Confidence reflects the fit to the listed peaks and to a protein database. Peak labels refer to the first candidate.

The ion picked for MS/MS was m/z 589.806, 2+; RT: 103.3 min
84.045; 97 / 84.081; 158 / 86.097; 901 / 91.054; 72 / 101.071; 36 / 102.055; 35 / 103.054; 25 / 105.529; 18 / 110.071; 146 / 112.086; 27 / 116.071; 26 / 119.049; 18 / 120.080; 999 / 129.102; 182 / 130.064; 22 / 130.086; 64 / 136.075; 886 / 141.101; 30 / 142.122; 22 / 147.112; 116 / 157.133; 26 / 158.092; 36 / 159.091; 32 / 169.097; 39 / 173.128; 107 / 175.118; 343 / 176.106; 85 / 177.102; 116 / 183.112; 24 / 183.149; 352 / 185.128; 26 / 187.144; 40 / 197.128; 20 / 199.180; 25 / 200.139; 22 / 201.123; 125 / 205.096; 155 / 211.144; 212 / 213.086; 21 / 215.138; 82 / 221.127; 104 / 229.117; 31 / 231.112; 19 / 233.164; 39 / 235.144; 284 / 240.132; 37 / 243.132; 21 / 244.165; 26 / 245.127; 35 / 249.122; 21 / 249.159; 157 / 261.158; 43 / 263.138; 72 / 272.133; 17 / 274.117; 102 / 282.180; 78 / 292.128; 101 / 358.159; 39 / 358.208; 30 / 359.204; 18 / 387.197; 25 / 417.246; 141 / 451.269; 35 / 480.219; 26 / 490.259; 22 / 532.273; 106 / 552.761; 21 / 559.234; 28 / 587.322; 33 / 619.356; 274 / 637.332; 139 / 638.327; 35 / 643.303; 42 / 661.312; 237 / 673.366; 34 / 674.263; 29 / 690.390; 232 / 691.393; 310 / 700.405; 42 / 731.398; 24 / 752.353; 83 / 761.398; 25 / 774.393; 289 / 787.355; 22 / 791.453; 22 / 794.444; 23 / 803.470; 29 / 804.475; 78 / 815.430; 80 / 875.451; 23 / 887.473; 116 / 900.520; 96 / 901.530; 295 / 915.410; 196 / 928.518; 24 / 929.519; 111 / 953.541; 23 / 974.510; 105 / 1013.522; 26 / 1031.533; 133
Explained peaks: E-H2O immonium at 84.045, L/I immonium at 86.097, E immonium at 102.055, R-NH3 immonium at 112.086, F immonium at 120.080, y1-NH3 at 158.092, y1 at 175.118, a2 at 177.102, b2 at 205.096, b3-H2O at 274.117, b3 at 292.128, internal LED at 358.159, b4-H2O at 387.197, y3 at 417.246, y4 at 532.273, y5-H2O at 643.303, y5 at 661.312, y6 at 774.393, b8 at 875.451, y7 at 887.473, y8 at 974.510, y9-H2O at 1013.522, y9 at 1031.533
Best candidate: FGSLLEDIER (prob. 99%)
Chemical formula: C52H83N13O18
Calculated mass: 1177.5979 Da
Matched intensity: 39%
Backbone bonds with an ion: 9 of 9
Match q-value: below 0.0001
Protein: DNAH (MEDL_730, A0A8S3PPL8)
Residues: 1174-1183
Organism: Mytilus edulis
Neutral mass: 1177.597 Da

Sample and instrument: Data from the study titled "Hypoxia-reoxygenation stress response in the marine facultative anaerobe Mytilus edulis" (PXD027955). This one is from Mytilus edulis. Cleaved with trypsin. Acquired on Q Exactive.